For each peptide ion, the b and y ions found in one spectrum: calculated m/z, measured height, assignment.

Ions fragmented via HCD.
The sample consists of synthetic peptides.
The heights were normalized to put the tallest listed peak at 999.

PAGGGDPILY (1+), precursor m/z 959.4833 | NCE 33
(169.097 124) b2,
(182.081 12) y1,
(226.119 54) b3,
(283.140 43) b4,
(295.165 116) y2,
(340.162 100) b5,
(408.249 11) y3,
(455.188 999) b6,
(505.302 142) y4,
(552.241 85) b7,
(665.325 190) b8,
(734.372 6) y7,
(778.409 61) b9,
(791.393 5) y8,
(862.430 2) y9

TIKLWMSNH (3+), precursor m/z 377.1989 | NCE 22
(156.077 243) y1,
(179.079 16) y3 2+,
(215.139 112) b2,
(244.600 59) y4 2+,
(270.120 61) y2,
(321.702 72) b5 2+,
(337.639 20) y5 2+,
(343.234 24) b3,
(357.152 458) y3,
(387.223 10) b6 2+,
(456.318 59) b4,
(458.229 999) y7 2+,
(488.192 381) y4,
(514.771 400) y8 2+,
(642.397 95) b5,
(674.271 190) y5,
(787.356 208) y6

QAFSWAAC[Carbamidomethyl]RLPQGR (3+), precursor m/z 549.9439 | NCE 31
(175.119 88) y1,
(200.103 66) b2,
(347.171 50) b3,
(443.737 110) y7 2+,
(457.252 136) y4,
(479.256 292) y8 2+,
(514.775 940) y9 2+,
(570.336 23) y5,
(607.814 625) y10 2+,
(644.816 22) b11 2+,
(651.330 854) y11 2+,
(724.864 999) y12 2+,
(760.383 231) y13 2+

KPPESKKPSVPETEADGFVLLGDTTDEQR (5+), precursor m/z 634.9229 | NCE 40
(175.119 582) y1,
(226.155 304) b2,
(274.127 27) y4 2+,
(303.178 595) y2,
(432.220 696) y3,
(452.250 82) b4,
(469.261 35) b13 3+,
(512.275 55) b14 3+,
(539.282 148) b5,
(539.816 111) b10 2+,
(547.247 515) y4,
(574.283 45) y10 2+,
(574.297 45) b16 3+,
(593.304 47) b17 3+,
(642.327 28) b18 3+,
(648.295 421) y5,
(652.864 74) b12 2+,
(667.377 134) b6,
(703.388 89) b13 2+,
(749.342 534) y6,
(767.909 110) b14 2+,
(795.472 82) b7,
(803.428 72) b15 2+,
(860.941 55) b16 2+,
(864.369 247) y7,
(875.453 44) b25 3+,
(889.452 338) b17 2+,
(921.391 999) y8,
(962.986 177) b18 2+,
(1012.520 72) b19 2+,
(1034.475 295) y9,
(1078.625 103) b10,
(1147.559 102) y10

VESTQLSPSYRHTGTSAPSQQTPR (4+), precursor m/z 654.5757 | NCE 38
(175.119 256) y1,
(229.118 776) b2,
(272.172 219) y2,
(316.150 221) b3,
(373.219 300) y3,
(407.214 446) y7 2+,
(501.278 508) y4,
(629.337 345) y5,
(716.369 663) y6,
(813.421 999) y7,
(935.961 835) y17 2+,
(979.477 680) y18 2+,
(1036.019 362) y19 2+

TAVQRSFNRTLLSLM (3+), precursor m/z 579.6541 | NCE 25
(150.058 343) y1,
(173.092 34) b2,
(263.142 82) y2,
(272.160 5) b3,
(350.174 17) y3,
(463.258 14) y4,
(530.786 6) b9 2+,
(581.310 6) b10 2+,
(637.852 45) b11 2+,
(643.352 7) b6,
(669.372 5) y11 2+,
(694.394 186) b12 2+,
(733.401 34) y12 2+,
(737.910 640) b13 2+,
(782.935 129) y13 2+,
(794.452 999) b14 2+,
(818.454 19) y14 2+

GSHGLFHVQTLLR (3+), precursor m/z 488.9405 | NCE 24
(145.061 54) b2,
(175.119 190) y1,
(282.120 229) b3,
(315.700 46) y5 2+,
(339.141 58) b4,
(365.235 112) y6 2+,
(368.680 642) b7 2+,
(401.287 60) y3,
(418.214 352) b8 2+,
(433.764 155) y7 2+,
(482.243 343) b9 2+,
(502.335 304) y4,
(507.298 178) y8 2+,
(532.767 36) b10 2+,
(563.840 77) y9 2+,
(589.309 154) b11 2+,
(592.351 999) y10 2+,
(599.294 117) b6,
(630.393 463) y5,
(645.851 45) b12 2+,
(660.880 175) y11 2+,
(729.462 201) y6,
(736.353 142) b7

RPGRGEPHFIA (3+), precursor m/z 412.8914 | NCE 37
(203.139 38) y2,
(234.146 9) b4 2+,
(254.161 12) b2,
(262.656 10) b5 2+,
(311.183 10) b3,
(327.178 236) b6 2+,
(375.704 233) b7 2+,
(444.233 999) b8 2+,
(467.284 9) b4,
(487.266 11) y4,
(517.768 44) b9 2+,
(524.305 9) b5,
(584.319 3) y5,
(653.348 20) b6,
(750.401 66) b7,
(887.459 15) b8